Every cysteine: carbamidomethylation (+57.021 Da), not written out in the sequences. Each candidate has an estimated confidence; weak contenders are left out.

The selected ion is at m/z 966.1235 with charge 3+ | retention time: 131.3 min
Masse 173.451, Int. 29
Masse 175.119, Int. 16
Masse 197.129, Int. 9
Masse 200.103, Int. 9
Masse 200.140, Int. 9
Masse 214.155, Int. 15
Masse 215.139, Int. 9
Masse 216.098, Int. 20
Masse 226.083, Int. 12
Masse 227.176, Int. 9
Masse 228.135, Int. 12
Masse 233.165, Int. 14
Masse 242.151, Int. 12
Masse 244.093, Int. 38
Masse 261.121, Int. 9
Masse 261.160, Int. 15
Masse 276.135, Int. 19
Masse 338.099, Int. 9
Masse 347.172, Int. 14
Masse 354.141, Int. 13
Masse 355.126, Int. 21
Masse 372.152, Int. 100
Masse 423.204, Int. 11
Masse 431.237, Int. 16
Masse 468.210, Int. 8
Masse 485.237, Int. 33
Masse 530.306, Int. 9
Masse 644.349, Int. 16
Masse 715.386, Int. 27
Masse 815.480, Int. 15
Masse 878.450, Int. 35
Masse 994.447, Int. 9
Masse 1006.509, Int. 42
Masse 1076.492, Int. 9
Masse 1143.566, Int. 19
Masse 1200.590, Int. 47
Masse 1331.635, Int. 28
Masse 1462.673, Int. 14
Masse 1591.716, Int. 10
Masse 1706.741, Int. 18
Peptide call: NEQILFFQAVDEMMGHQYANVQQR (0.99)
Calculated mass: 2895.3432 Da
Precursor mass error: +1.9 ppm
Bonds covered: 17 of 23
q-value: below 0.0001
From protein: Autotransporter domain-containing protein (HMPREF0397_1414, D5RDX9)
Precursor neutral mass: 2895.349 Da
Residues whose order the peaks leave open: N1-E2, L5-F6, F7-V10
Matched peaks: 175.119 y1, 200.103 QA internal, 200.140 VQ-CO internal, 214.155 QI-CO internal, 216.098 a2, 226.083 b2-H2O, 227.176 IL internal, 228.135 VQ internal, 233.165 LF-CO internal, 242.151 QI internal, 244.093 b2, 261.160 LF internal, 276.135 FQ internal, 347.172 FQA internal, 354.141 b3-H2O, 355.126 b3-NH3, 372.152 b3, 423.204 FFQ internal, 431.237 y3, 468.210 b4-NH3, 485.237 b4, 530.306 y4, 644.349 y5, 715.386 y6, 878.450 y7, 994.447 y17-NH3^2, 1006.509 y8, 1076.492 y18^2, 1143.566 y9, 1200.590 y10, 1331.635 y11, 1462.673 y12, 1591.716 y13, 1706.741 y14

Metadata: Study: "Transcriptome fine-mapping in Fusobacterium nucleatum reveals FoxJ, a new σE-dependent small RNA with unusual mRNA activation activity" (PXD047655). The sample material stems from Fusobacterium nucleatum subsp. nucleatum ATCC 23726. Sample conditions: strain: ATCC 23726; material: cells; genome: NZ_CP028109.1. The proteins underwent trypsin digestion. For these measurements the instrument was Orbitrap Fusion and fragmentation was done by HCD.